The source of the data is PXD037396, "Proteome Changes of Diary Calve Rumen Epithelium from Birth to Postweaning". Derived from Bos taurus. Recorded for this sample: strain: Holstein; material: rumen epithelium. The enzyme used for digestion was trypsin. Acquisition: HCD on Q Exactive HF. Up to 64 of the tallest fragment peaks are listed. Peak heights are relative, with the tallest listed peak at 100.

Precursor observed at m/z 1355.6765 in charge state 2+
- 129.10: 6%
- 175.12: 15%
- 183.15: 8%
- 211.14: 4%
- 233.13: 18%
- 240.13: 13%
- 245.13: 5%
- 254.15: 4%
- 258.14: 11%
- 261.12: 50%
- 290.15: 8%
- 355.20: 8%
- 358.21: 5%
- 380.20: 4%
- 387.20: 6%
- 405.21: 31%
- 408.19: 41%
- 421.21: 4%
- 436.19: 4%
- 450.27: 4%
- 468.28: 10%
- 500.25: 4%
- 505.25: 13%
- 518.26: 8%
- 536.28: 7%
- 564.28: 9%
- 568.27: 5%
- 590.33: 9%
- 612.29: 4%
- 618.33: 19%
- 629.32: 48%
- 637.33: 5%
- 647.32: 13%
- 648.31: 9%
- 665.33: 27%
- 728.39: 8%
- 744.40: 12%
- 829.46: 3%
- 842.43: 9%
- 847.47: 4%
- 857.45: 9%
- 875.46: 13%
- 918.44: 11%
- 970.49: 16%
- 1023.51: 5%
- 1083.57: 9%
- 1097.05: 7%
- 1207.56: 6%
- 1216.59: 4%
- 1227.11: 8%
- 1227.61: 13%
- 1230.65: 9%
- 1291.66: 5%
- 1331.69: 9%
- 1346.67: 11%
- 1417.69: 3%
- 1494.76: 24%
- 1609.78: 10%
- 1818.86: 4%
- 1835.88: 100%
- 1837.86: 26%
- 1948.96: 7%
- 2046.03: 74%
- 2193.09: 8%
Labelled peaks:
ion	m/z
y_1	175.12
int. PI-CO	183.15
int. PI	211.14
int. PY-CO	233.13
b_2-H2O	240.13
int. FP	245.13
b_2	258.14
int. PY	261.12
y_2	290.15
b_3	355.20
int. FPI	358.21
int. PYF	408.19
b_4-H2O	500.25
b_4	518.26
int. KPYF	536.28
y_5-NH3	612.29
int. PYFPI	618.33
y_5	629.32
a_5	637.33
b_5-H2O	647.32
b_5	665.33
y_6	728.39
y_7	842.43
a_7	847.47
b_7-H2O	857.45
b_7	875.46
y_15++	918.44
y_8	970.49
y_17++	1023.51
y_9	1083.57
y_18++	1097.05
b_10	1216.59
y_20++	1227.11
y_20++ isotope	1227.61
y_10	1230.65
y_11	1331.69
parent-H2O++	1346.67
y_12	1494.76
y_13	1609.78
y_15-NH3	1818.86
y_15	1835.88
y_16	1948.96
y_17	2046.03
y_18	2193.09
Rank 1: EKPYFPIPEDYTFIQNVPLEDR
Confidence: 0.99
Formula: C127H184N28O38
Calculated monoisotopic mass: 2709.3326 Da
Precursor error: +2.1 ppm
Matched intensity: 80%
Bonds covered: 17 of 21
Taxon: Bos taurus
Observed mass: 2709.338 Da
Order taken from the database: E1-K2, P8-E9, P18-E20